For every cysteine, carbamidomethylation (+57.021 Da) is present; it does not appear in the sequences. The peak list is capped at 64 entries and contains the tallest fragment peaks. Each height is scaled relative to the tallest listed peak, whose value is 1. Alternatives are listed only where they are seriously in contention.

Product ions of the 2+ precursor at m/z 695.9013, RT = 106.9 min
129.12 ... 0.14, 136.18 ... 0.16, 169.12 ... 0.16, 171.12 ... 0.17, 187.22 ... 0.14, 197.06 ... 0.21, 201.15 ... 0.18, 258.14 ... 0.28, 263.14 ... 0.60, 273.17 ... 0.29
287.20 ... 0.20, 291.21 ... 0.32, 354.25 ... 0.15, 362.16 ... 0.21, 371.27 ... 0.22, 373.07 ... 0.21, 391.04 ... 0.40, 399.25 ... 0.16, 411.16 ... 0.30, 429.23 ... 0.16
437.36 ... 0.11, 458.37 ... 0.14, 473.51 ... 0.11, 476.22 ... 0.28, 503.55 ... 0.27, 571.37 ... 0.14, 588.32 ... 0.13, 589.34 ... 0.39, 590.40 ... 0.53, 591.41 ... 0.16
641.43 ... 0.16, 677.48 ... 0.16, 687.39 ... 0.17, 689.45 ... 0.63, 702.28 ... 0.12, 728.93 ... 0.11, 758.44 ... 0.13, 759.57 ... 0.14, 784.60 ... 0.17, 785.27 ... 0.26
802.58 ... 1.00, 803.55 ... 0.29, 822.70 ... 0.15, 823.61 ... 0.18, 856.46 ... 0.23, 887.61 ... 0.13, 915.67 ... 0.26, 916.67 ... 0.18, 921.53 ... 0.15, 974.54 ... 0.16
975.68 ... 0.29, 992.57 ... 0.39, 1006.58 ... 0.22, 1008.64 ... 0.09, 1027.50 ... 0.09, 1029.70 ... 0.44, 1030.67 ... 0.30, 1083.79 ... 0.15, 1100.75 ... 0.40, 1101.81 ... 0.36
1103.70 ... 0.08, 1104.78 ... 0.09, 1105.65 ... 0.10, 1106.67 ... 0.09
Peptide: [Acetyl]-TFANLLVSSGVLK
Match confidence: fairly high
Mods: acetylation on the N-terminus
Formula: C64H107N15O19
Monoisotopic mass: 1389.7868 Da
Mass error: +0.9 ppm
Bond coverage: 7 of 12
Annotation:
129.12 ... 0.14 = y1-H2O, 136.18 ... 0.16 = ?, 169.12 ... 0.16 = ?, 171.12 ... 0.17 = ?, 187.22 ... 0.14 = ?, 197.06 ... 0.21 = ?, 201.15 ... 0.18 = ?, 258.14 ... 0.28 = ?, 263.14 ... 0.60 = a2, 273.17 ... 0.29 = b2-H2O
287.20 ... 0.20 = ?, 291.21 ... 0.32 = b2, 354.25 ... 0.15 = ?, 362.16 ... 0.21 = b3, 371.27 ... 0.22 = ?, 373.07 ... 0.21 = ?, 391.04 ... 0.40 = ?, 399.25 ... 0.16 = ?, 411.16 ... 0.30 = ?, 429.23 ... 0.16 = ?
437.36 ... 0.11 = ?, 458.37 ... 0.14 = b4-H2O or y9++, 473.51 ... 0.11 = ?, 476.22 ... 0.28 = b4, 503.55 ... 0.27 = ?, 571.37 ... 0.14 = b5-H2O, 588.32 ... 0.13 = ?, 589.34 ... 0.39 = b5, 590.40 ... 0.53 = y6, 591.41 ... 0.16 = y6 isotope
641.43 ... 0.16 = ?, 677.48 ... 0.16 = ?, 687.39 ... 0.17 = ?, 689.45 ... 0.63 = y7, 702.28 ... 0.12 = ?, 728.93 ... 0.11 = ?, 758.44 ... 0.13 = ?, 759.57 ... 0.14 = ?, 784.60 ... 0.17 = ?, 785.27 ... 0.26 = ?
802.58 ... 1.00 = y8, 803.55 ... 0.29 = y8 isotope, 822.70 ... 0.15 = ?, 823.61 ... 0.18 = ?, 856.46 ... 0.23 = ?, 887.61 ... 0.13 = ?, 915.67 ... 0.26 = y9, 916.67 ... 0.18 = y9 isotope, 921.53 ... 0.15 = ?, 974.54 ... 0.16 = ?
975.68 ... 0.29 = b9, 992.57 ... 0.39 = ?, 1006.58 ... 0.22 = ?, 1008.64 ... 0.09 = ?, 1027.50 ... 0.09 = ?, 1029.70 ... 0.44 = y10, 1030.67 ... 0.30 = y10 isotope, 1083.79 ... 0.15 = ?, 1100.75 ... 0.40 = y11, 1101.81 ... 0.36 = ?
1103.70 ... 0.08 = a11, 1104.78 ... 0.09 = ?, 1105.65 ... 0.10 = ?, 1106.67 ... 0.09 = ?

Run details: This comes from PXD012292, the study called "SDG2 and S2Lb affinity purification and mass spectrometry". Origin (species): Arabidopsis thaliana. Affinity purification-mass spectrometry was used to identify proteins interacting with the Arabidopsis histone H3K4 methyltransferase SDG2 and the COMPASS-like subunit S2Lb. Immunoprecipitates from myc-SDG2 and S2Lb-GFP expressing seedlings were compared with wild-type seedling controls across biological replicates. Anti-GFP or anti-MYC trap immunoprecipitation from 10-day-old seedlings in modified RIPA buffer; single SDS-PAGE gel slice, in-gel trypsin/LysC digestion; nanoLC C18 100-min gradient on Orbitrap Fusion, HCD MS/MS in ion trap. Sample details: material: seedlings; time: 10 days old. The peptides result from digestion with trypsin. Acquisition was done on Orbitrap Fusion. Low-resolution MS/MS; allow 0.5 m/z on fragment masses.